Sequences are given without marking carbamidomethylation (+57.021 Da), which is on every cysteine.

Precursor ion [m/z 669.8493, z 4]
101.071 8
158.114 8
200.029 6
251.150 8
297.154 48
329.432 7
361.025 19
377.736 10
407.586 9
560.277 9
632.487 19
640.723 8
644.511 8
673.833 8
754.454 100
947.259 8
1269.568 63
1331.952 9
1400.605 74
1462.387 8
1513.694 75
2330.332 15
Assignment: KIEAAHCLACDMLIPAQPQLLQR (uncertain)
Observed mass: 2675.368 Da
Annotated peaks: {"imm. Q": 101.071, "int(PAQ)": 297.154, "y6": 754.454, "b11": 1269.568, "b12": 1400.605, "b13": 1513.694}

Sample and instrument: Sample origin: Homo sapiens. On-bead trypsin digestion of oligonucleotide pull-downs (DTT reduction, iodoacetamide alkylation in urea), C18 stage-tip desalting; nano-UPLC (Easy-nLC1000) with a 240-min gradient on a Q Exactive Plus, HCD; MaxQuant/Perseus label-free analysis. Sample details: strain: HEK293; material: nuclear extract; extract: biotinylated RNA oligonucleotide pull-down. Digestion: trypsin. These are deconvoluted peaks, so an ion of higher charge, the precursor included, can appear at its 1+ m/z.